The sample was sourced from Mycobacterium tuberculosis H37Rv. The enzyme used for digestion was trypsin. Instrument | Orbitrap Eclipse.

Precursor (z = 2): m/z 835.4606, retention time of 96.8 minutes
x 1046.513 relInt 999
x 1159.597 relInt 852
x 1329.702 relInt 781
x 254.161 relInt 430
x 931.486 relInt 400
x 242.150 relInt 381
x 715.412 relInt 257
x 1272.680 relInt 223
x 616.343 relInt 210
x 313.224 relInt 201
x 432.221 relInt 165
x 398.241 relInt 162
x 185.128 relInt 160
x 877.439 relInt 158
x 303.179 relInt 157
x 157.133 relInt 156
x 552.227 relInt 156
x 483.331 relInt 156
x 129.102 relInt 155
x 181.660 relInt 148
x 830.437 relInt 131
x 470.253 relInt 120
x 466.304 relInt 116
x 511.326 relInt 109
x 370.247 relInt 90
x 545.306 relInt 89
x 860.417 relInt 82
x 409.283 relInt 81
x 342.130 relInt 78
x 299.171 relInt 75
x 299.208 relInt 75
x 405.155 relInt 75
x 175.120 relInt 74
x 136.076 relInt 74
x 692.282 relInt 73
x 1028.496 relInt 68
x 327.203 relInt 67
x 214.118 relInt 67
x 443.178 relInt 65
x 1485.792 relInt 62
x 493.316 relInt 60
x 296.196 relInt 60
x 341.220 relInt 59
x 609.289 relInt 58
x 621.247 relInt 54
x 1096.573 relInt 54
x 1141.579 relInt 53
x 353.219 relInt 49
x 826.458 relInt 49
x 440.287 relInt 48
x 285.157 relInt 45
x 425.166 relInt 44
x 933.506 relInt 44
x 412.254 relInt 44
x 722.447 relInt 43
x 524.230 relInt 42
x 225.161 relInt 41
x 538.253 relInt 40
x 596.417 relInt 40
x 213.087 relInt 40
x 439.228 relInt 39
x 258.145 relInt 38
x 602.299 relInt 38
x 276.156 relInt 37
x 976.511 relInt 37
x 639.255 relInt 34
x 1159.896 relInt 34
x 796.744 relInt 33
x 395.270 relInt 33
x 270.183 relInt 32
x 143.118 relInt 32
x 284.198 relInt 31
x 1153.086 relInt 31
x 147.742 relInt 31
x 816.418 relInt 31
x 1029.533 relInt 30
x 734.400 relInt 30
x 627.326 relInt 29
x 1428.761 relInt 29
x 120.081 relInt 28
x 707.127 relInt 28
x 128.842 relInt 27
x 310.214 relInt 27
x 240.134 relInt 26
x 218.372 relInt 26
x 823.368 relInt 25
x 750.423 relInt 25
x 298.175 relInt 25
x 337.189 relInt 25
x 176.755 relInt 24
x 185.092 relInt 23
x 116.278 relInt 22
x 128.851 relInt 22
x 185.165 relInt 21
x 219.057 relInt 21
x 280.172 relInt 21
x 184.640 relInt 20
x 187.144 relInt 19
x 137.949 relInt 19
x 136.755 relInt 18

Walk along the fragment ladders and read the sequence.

Converting the precursor at m/z 835.4606 (2+) to neutral mass gives 1668.907 Da.

Here is the y series, read from the C-terminus and starting from water plus a proton (19.018):
y1 175.120: +156.102 = R
y2 303.179: +128.059 = Q
y3 432.221: +129.042 = E
y4 545.306: +113.085 = L/I
y5 616.343: +71.037 = A
y6 715.412: +99.069 = V
y7 830.437: +115.025 = D
y8 931.486: +101.049 = T
y9 1046.513: +115.027 = D
y10 1159.597: +113.084 = L/I
y11 1272.680: +113.083 = L/I
y12 1329.702: +57.022 = G
y13 1428.761: +99.059 = V
y14 1485.792: +57.031 = G
Subtract the last y ion from the whole peptide (MH+): 184.12 = possibly A + L/I

Series: b; read from: N-terminus; start: a proton (1.007):
b2 185.128: +184.121 = possibly A + L/I
b3 242.150: +57.022 = G
b4 341.220: +99.070 = V
b5 398.241: +57.021 = G
b6 511.326: +113.085 = L/I

These steps get as far as [gap 184.121]GVGLLDTDVALEQR, leaving the gaps open. Each L may be isoleucine.

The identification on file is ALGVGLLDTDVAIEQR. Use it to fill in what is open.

184.121: AL, 184.121 by calculation
Total: 1668.905 Da calculated, 1668.907 Da from the precursor.

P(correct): 99%
Assignments: 157.13 = a2, 175.12 = y1, 185.13 = b2, 214.12 = int. GVG, 242.15 = b3, 270.18 = int. LGV, 284.20 = int. GLL, 303.18 = y2, 313.22 = a4, 327.20 = int. LGVG, 341.22 = b4, 370.25 = a5, 398.24 = b5, 432.22 = y3, 483.33 = a6, 493.32 = b6-H2O, 511.33 = b6, 545.31 = y4, 616.34 = y5, 715.41 = y6, 734.40 = y14-H2O(2+), 826.46 = parent-H2O(2+), 830.44 = y7, 931.49 = y8, 1028.50 = y9-H2O, 1046.51 = y9, 1141.58 = y10-H2O, 1159.60 = y10, 1272.68 = y11, 1329.70 = y12, 1428.76 = y13, 1485.79 = y14